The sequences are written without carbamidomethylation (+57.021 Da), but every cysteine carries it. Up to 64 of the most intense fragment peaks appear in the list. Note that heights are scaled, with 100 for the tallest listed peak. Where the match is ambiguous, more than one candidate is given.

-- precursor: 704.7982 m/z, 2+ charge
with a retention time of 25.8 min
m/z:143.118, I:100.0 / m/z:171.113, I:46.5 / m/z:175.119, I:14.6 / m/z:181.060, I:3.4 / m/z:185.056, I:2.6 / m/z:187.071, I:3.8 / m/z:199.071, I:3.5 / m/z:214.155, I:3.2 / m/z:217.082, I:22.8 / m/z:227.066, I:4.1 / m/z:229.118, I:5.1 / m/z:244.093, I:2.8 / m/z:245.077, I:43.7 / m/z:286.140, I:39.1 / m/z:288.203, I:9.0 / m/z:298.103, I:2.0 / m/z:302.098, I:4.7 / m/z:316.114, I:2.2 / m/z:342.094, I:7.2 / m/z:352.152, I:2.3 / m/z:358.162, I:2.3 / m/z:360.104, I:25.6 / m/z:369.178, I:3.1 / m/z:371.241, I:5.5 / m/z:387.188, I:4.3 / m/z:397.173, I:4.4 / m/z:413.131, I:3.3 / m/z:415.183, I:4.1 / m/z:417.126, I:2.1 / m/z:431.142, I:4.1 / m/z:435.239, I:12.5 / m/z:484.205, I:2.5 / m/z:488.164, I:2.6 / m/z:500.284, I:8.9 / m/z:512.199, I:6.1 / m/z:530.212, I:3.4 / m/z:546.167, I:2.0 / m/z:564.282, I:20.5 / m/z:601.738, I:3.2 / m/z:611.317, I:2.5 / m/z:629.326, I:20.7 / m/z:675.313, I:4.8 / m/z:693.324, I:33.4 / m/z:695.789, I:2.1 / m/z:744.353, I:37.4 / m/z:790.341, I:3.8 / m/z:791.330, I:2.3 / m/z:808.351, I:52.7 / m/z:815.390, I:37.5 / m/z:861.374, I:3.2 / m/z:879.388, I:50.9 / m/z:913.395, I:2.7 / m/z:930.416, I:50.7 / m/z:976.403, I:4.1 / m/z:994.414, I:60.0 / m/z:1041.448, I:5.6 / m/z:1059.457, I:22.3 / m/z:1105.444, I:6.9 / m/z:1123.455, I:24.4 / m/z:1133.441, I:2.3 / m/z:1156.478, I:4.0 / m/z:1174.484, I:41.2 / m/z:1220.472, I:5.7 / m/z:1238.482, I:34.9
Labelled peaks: a2+ = 143.12; y8+ = 994.41; y6+ = 808.35; y7+ = 879.39; y8-CH4SO+ = 930.42; b2+ = 171.11; internal DE = 245.08; y10-CH4SO+ = 1174.48; b3+ = 286.14; y7-CH4SO+ = 815.39; y6-CH4SO+ = 744.35; y10+ = 1238.48; y5+ = 693.32; internal DED = 360.10; y9+ = 1123.46; internal DE-CO = 217.08; y9-CH4SO+ = 1059.46; y5-CH4SO+ = 629.33; y4+ = 564.28; y1+ = 175.12; y3+ = 435.24; y2+ = 288.20; y4-CH4SO+ = 500.28; internal DED-H2O = 342.09; y9-H2O+ = 1105.44; b5-H2O+ = 512.20; y10-H2O+ = 1220.47; y3-CH4SO+ = 371.24; internal LD = 229.12; y5-H2O+ = 675.31; internal DAD = 302.10; b4-H2O+ = 397.17; a4+ = 387.19; internal DE-H2O = 227.07; internal DEDA = 431.14; y8-H2O+ = 976.40; b4+ = 415.18; y6-H2O+ = 790.34; internal DA = 187.07; b5+ = 530.21; y7-H2O+ = 861.37; y6-NH3+ = 791.33; internal LDE = 358.16; internal EDA = 316.11; p-H2O++ = 695.79; internal EDA-H2O = 298.10
Best match: GLDEDADEEM[+15.9949]LR
Estimated probability: 0.99
PTMs: oxidation on M10 | Chemical formula: C55H89N15O26S | Calculated monoisotopic mass: 1407.5824 Da | Matched intensity: 94% | Backbone bonds with an ion: 10 of 11 | Precursor neutral mass: 1407.582 Da | Order taken from the database: G1-L2

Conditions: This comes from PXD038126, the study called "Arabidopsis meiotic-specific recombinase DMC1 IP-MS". The sample was taken from Arabidopsis thaliana. Conditions of this sample: treatment: anti-FLAG immunoprecipitation. Proteolysis: trypsin. These are HCD spectra acquired on Orbitrap Fusion Lumos.